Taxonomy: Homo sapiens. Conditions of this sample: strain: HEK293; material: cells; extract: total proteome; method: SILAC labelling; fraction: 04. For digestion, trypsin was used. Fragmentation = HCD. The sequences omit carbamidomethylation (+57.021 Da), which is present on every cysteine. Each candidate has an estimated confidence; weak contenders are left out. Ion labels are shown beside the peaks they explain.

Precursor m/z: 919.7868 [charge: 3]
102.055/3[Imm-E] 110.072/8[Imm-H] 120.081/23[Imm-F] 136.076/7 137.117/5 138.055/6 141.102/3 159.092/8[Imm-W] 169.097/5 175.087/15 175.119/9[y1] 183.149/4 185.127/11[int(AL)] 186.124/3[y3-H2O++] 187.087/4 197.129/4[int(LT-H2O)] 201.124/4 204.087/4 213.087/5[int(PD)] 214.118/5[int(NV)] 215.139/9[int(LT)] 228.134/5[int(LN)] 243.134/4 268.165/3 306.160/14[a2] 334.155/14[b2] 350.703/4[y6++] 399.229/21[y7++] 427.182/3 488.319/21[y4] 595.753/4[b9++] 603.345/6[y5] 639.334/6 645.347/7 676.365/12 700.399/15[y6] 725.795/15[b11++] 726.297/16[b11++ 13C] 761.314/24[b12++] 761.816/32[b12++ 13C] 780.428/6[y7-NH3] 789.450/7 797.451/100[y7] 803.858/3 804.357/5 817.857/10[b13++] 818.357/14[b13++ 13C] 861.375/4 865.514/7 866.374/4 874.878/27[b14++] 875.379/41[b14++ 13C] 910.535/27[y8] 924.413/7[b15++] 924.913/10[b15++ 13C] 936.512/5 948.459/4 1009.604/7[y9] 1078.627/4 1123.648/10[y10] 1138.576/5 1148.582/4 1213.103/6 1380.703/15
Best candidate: FWEGDFHRDMEALNVLPPDVLTR
How sure: 0.99
Chemical formula: C125H185N33O36S
Theoretical neutral mass: 2756.3381 Da
Cleavages seen: 12 of 22
Species: Homo sapiens
Measured neutral mass: 2756.339 Da